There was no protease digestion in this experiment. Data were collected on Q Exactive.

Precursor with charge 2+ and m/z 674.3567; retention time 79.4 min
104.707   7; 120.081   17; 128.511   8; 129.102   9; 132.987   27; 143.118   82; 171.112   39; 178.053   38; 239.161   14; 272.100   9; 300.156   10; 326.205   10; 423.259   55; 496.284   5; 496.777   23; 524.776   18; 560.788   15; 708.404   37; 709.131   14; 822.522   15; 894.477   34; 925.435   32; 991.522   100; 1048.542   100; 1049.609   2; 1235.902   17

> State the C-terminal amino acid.
It is leucine or isoleucine (L/I).

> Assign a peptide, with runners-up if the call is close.
1. GLEGPWERPPPL (99%)

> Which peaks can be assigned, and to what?
y9 = 1048.54, y8 = 991.52, a2 = 143.12, y4 = 423.26, b2 = 171.11, y6 = 708.40, y7 = 894.48, b8 = 925.44, y9^2 = 524.78, y3 = 326.21, b3 = 300.16

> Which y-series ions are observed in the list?
y3, y4, y6, y7, y8 and y9.